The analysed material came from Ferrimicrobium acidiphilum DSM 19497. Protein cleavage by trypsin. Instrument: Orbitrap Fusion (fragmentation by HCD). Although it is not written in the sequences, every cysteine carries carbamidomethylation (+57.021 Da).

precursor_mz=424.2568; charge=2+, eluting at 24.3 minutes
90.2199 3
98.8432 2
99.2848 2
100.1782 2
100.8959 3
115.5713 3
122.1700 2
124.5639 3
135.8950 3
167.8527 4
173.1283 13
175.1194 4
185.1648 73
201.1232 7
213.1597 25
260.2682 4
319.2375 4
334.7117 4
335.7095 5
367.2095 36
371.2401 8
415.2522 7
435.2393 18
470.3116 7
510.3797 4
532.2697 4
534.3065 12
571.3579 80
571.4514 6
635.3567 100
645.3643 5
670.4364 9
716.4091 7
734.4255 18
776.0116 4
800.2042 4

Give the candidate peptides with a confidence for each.
LVTVLM[+15.9949]R
Assignment confidence: confident, 99%

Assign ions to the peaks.
175.1194 y1; 435.2393 y3; 534.3065 y4; 635.3567 y5; 734.4255 y6; 213.1597 b2; 371.2401 y3-CH4SO; 470.3116 y4-CH4SO; 571.3579 y5-CH4SO; 716.4091 y6-H2O; 185.1648 a2; 415.2522 precursor-H2O^2; 173.1283 internal-VT-CO; 201.1232 internal-VT

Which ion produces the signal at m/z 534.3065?
The peak at m/z 534.3065 comes from y4, that is, the last 4 residues (VLMR), charge 1+.

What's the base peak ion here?
That peak, m/z 635.3567, is y5: the last 5 residues (TVLMR), charge 1+.